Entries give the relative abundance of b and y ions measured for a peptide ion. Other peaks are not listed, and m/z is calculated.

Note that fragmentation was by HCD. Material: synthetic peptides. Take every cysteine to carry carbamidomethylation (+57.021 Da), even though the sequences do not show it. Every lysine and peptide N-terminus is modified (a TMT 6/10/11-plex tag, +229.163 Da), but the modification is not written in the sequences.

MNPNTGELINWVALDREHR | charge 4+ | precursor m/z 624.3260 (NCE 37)
475.254 (1.00)(b2) 648.334 (0.47)(y10(2+))
312.178 (0.33)(y2) 704.876 (0.33)(y11(2+))
175.119 (0.32)(y1) 761.418 (0.23)(y12(2+))
854.450 (0.21)(y14(2+)) 361.211 (0.19)(b1)
686.349 (0.19)(b4) 591.312 (0.18)(y9(2+))
597.322 (0.12)(y4) 299.164 (0.11)(y4(2+))
498.273 (0.11)(y8(2+)) 904.974 (0.11)(y15(2+))
825.939 (0.09)(y13(2+)) 159.089 (0.06)(immonium W)
448.738 (0.06)(y7(2+)) 973.461 (0.06)(b7)
441.220 (0.05)(y3) 572.306 (0.04)(b3)
896.470 (0.04)(y7) 413.220 (0.02)(y6(2+))
787.397 (0.02)(b5) 844.418 (0.02)(b6)
961.995 (0.01)(y16(2+)) 1086.545 (0.01)(b8)

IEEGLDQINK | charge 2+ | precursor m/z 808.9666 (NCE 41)
886.472 (1.00)(b6) 343.254 (0.90)(b1)
472.297 (0.88)(b2) 490.319 (0.81)(y2)
376.276 (0.67)(y1) 658.361 (0.52)(b4)
601.339 (0.49)(b3) 731.461 (0.37)(y4)
1014.531 (0.37)(b7) 603.403 (0.27)(y3)
771.445 (0.20)(b5) 846.488 (0.14)(y5)
1016.594 (0.11)(y7) 1127.615 (0.10)(b8)
1274.679 (0.07)(y9) 1145.636 (0.06)(y8)
1241.657 (0.05)(b9) 959.572 (0.03)(y6)

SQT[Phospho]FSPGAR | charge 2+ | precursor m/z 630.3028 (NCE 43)
175.119 (1.00)(y1) 400.230 (0.61)(y4)
317.202 (0.48)(b1) 634.331 (0.32)(y6)
445.261 (0.28)(b2) 487.262 (0.25)(y5)
246.156 (0.06)(y2) 303.178 (0.04)(y3)

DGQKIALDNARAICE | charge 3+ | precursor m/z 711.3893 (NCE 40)
345.197 (1.00)(b1) 833.393 (0.28)(y7)
894.485 (0.26)(y14(2+)) 650.387 (0.20)(b8(2+))
308.091 (0.17)(y2) 444.271 (0.15)(b4(2+))
536.332 (0.15)(b6(2+)) 500.813 (0.14)(b5(2+))
707.409 (0.10)(b9(2+)) 1132.542 (0.09)(y10)
592.874 (0.08)(b7(2+)) 742.927 (0.06)(b10(2+))
948.420 (0.05)(y8) 1061.504 (0.04)(y9)
1245.626 (0.04)(y11) 530.277 (0.03)(b3)
719.350 (0.03)(y6) 148.060 (0.02)(y1)
402.219 (0.02)(b2) 801.945 (0.02)(y12(2+))
421.175 (0.01)(y3) 820.978 (0.01)(b11(2+))

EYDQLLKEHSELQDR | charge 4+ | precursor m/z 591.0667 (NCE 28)
175.119 (1.00)(y1) 538.968 (1.00)(b9(3+))
575.655 (1.00)(y12(3+)) 637.303 (1.00)(b3)
685.865 (1.00)(y9(2+)) 729.716 (1.00)(b14(3+))
739.419 (1.00)(b8(2+)) 747.363 (1.00)(y6)
442.715 (0.50)(y7(2+)) 567.979 (0.50)(b10(3+))
610.993 (0.50)(b11(3+)) 674.897 (0.50)(b7(2+))
742.407 (0.50)(y10(2+)) 765.362 (0.50)(b4)

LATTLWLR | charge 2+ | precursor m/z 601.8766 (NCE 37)
175.119 (1.00)(y1) 729.471 (1.00)(b5)
616.387 (0.62)(b4) 860.499 (0.52)(y7)
343.254 (0.38)(b1) 915.550 (0.38)(b6)
414.291 (0.19)(b2) 789.462 (0.19)(y6)
1028.634 (0.19)(b7) 515.339 (0.14)(b3)
288.203 (0.10)(y2) 688.414 (0.10)(y5)
474.282 (0.05)(y3) 587.366 (0.05)(y4)